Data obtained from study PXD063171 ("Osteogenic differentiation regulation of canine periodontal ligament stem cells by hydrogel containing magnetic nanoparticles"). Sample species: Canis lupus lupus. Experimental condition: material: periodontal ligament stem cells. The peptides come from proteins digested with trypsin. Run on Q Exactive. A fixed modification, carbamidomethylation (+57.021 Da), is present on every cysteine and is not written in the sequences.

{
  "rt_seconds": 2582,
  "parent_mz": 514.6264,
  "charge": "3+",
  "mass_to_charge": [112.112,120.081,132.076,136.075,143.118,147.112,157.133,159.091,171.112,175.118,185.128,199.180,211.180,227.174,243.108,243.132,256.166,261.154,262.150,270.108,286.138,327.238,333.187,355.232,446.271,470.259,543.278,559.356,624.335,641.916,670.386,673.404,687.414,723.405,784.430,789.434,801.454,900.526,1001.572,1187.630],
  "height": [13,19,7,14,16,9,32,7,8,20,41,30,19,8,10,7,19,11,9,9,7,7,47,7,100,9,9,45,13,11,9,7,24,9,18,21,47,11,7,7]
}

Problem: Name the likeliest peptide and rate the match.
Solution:
1) LAAVDATVNQLLASR: almost certain, 99%

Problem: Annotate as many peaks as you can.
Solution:
- 143.118: internal AV-CO
- 157.133: a2
- 171.112: internal AV
- 175.118: y1
- 185.128: b2
- 199.180: internal LL-CO
- 227.174: internal LL
- 243.108: internal NQ
- 256.166: b3
- 262.150: y2
- 286.138: internal AVD
- 327.238: a4
- 333.187: y3
- 355.232: b4
- 446.271: y4
- 470.259: b5
- 559.356: y5
- 624.335: b7-H2O
- 670.386: y6-NH3
- 687.414: y6
- 723.405: b8-H2O
- 784.430: y7-NH3
- 801.454: y7
- 900.526: y8
- 1001.572: y9
- 1187.630: y11